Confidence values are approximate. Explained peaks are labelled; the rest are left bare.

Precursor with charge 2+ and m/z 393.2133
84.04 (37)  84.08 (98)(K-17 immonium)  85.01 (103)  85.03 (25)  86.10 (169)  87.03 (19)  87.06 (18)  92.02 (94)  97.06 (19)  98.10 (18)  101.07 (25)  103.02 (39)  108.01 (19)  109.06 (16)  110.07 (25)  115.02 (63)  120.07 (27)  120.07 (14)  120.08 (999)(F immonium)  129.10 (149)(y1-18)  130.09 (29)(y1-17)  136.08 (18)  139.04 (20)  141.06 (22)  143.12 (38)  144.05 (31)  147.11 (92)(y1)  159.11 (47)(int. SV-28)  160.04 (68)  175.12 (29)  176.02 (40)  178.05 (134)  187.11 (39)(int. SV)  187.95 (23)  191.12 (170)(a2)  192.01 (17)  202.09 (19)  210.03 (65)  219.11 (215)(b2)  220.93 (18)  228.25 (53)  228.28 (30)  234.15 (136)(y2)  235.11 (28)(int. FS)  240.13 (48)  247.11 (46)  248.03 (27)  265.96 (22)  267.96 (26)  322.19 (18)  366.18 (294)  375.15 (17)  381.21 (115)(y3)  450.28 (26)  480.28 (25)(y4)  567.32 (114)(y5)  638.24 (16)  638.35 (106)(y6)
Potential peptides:
1. FASVFSK: 99%
Elemental formula: C38H56N8O10
Error: +0.1 ppm
Share of listed intensity explained: 55%
Bond coverage: 6 of 6
Measured neutral mass: 784.412 Da
Residues the ladder does not order: none

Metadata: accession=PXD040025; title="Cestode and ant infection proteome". Source species: Temnothorax nylanderi. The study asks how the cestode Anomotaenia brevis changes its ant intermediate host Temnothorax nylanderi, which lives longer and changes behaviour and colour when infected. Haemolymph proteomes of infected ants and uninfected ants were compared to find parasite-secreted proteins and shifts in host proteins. Digest: trypsin. Setup: Q Exactive HF, HCD.